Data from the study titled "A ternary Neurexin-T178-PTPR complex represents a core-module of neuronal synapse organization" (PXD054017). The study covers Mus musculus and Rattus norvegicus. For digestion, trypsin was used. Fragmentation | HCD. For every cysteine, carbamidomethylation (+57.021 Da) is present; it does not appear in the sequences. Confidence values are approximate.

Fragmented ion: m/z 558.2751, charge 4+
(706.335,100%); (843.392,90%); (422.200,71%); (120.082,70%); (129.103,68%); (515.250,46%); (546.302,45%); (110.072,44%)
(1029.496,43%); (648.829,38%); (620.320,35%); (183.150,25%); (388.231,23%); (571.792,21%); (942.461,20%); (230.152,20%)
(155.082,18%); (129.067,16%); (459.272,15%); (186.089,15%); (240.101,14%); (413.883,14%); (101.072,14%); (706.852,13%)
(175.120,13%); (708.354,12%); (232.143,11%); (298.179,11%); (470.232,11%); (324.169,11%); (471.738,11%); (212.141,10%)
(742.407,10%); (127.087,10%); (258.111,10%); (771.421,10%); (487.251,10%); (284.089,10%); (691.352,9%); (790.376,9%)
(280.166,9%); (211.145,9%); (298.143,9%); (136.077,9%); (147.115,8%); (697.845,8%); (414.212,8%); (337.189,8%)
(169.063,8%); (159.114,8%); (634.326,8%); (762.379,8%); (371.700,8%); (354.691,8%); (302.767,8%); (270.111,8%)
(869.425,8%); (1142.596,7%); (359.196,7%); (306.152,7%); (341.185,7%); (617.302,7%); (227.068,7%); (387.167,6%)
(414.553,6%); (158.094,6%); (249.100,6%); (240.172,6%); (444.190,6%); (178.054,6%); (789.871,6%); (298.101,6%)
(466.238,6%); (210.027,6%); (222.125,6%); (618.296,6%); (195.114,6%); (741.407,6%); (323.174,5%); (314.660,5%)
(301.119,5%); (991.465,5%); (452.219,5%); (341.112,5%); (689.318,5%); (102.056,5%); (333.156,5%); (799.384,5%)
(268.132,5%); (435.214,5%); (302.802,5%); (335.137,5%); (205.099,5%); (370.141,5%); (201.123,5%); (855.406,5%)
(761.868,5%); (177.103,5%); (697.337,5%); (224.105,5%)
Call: TKEQFGQDGPISVHCSAGVGR
Probability correct: 99%
Calculated monoisotopic mass: 2229.0597 Da
Mass error: +5.2 ppm
Intensity explained: 74%
Bond coverage: 17 of 20
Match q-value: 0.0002
Residues whose order the peaks leave open: T1-K2, Q7-D8, G18-V19
Peak assignments: 175.120: y1+ | 232.143: y2+ | 388.231: y4+ | 459.272: y5+ | 546.302: y6+ | 706.335: y7+ | 843.392: y8+ | 422.200: y8++ | 942.461: y9+ | 471.738: y9++ | 1029.496: y10+ | 515.250: y10++ | 1142.596: y11+ | 571.792: y11++ | 620.320: y12++ | 413.883: y12+++ | 648.829: y13++ | 230.152: b2+ | 359.196: b3+ | 487.251: b4+ | 634.326: b5+ | 691.352: b6+ | 991.465: b9+ | 158.094: y1-NH3+ | 689.318: y7-NH3+ | 697.337: y14-H2O++ | 697.845: y14-NH3++ | 761.868: y15-NH3++ | 789.871: y16-H2O++ | 790.376: y16-NH3++ | 212.141: b2-H2O+ | 341.185: b3-H2O+ | 470.232: b4-NH3+ | 617.302: b5-NH3+ | 127.087: int GP-CO | 129.067: int AG | 155.082: int GP | 177.103: int FG-CO | 183.150: int PI-CO | 186.089: int GQ | 201.123: int IS | 205.099: int FG | 211.145: int PI | 240.101: int EQ-H2O | 258.111: int EQ | 270.111: int DGP | 280.166: int PIS-H2O | 298.101: int HC | 298.179: int PIS | 301.119: int GQD | 324.169: int SVH | 333.156: int QFG | 101.072: imm(Q) | 102.056: imm(E) | 110.072: imm(H) | 120.082: imm(F)